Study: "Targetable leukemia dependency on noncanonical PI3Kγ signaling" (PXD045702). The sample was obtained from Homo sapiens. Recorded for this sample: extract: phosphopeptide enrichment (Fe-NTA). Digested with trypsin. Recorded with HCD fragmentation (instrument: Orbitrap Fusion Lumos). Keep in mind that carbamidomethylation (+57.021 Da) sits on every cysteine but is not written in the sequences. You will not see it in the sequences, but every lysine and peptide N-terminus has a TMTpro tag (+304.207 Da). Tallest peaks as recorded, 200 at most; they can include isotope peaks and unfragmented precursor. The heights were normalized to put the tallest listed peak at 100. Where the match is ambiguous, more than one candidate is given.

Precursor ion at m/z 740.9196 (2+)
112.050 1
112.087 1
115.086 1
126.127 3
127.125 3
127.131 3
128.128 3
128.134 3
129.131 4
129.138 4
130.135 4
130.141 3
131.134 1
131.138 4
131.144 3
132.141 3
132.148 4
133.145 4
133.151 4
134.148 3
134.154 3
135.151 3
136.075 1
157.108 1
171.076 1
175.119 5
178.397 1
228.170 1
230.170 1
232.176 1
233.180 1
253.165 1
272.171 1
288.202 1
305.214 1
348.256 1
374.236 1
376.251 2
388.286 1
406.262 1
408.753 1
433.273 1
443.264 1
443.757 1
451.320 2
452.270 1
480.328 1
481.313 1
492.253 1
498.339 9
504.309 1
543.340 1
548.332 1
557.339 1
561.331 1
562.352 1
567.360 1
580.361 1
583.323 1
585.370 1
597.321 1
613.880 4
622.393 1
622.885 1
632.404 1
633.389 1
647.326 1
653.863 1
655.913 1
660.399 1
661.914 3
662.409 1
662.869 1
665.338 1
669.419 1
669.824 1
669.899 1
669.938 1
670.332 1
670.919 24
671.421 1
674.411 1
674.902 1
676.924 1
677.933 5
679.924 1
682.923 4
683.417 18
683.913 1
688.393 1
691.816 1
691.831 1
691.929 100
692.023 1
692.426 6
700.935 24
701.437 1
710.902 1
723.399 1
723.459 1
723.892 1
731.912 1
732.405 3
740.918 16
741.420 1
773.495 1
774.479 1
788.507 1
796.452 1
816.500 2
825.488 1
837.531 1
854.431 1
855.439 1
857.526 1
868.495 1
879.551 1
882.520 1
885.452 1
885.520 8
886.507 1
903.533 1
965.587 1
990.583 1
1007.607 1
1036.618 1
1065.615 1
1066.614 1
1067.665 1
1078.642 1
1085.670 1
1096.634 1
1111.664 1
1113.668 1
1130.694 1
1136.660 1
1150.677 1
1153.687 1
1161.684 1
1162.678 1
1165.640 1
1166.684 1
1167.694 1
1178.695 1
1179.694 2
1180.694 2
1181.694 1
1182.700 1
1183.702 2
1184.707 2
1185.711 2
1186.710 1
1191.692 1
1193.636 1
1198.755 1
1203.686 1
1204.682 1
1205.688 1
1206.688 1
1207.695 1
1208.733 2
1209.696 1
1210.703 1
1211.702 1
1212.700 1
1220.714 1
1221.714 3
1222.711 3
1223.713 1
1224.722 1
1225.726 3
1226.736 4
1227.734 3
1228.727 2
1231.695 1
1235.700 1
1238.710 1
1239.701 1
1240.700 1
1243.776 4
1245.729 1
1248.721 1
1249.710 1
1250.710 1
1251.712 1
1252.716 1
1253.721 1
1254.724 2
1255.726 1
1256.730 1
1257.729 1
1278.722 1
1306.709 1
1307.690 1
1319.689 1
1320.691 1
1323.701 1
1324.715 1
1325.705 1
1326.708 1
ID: AQGVRS[Phospho]PLLR
ID confidence: very high, 99%
PTMs: phosphorylation on S6; Monoisotopic mass: 1479.8248 Da; Mass error: -0.1 ppm; Intensity explained: 55%; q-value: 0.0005; Protein's organism: Homo sapiens; Precursor neutral mass: 1479.825 Da; Stretches of unproven order: P7-L8
Fragment ions:
  175.119 y1
  288.202 y2
  498.339 y4
  665.338 y5
  376.251 b1
  504.309 b2
  561.331 b3
  660.399 b4
  816.500 b5
  408.753 b5^2
  492.253 b6^2
  1193.636 b8
  597.321 b8^2
  1306.709 b9
  653.863 b9^2
  157.108 y1-H2O
  480.328 y4-H2O
  481.313 y4-NH3
  567.360 y5-H3PO4
  647.326 y5-H2O
  723.459 y6-H3PO4
  879.551 y8-H3PO4
  1007.607 y9-H3PO4
  885.520 b6-H3PO4
  443.264 b6-H3PO4^2
  548.332 b8-H3PO4^2
  1208.733 b9-H3PO4
  348.256 a1
  632.404 a4
  788.507 a5
  1165.640 a8
  1278.722 a9
  691.929 parent-H3PO4^2
  731.912 parent-H2O^2
  732.405 parent-NH3^2
  740.918 parent^2
  112.087 R-NH3 immonium
  305.214 tag ion
  126.127 tag reporter
  127.125 tag reporter
  127.131 tag reporter
  128.128 tag reporter
  128.134 tag reporter
  129.131 tag reporter
  129.138 tag reporter
  130.135 tag reporter
  130.141 tag reporter
  131.134 tag reporter
  131.138 tag reporter
  131.144 tag reporter
  132.141 tag reporter
  132.148 tag reporter
  133.145 tag reporter
  133.151 tag reporter
  134.148 tag reporter
  134.154 tag reporter
  135.151 tag reporter
  692.426 parent-H3PO4^2+i
  741.420 parent^2+i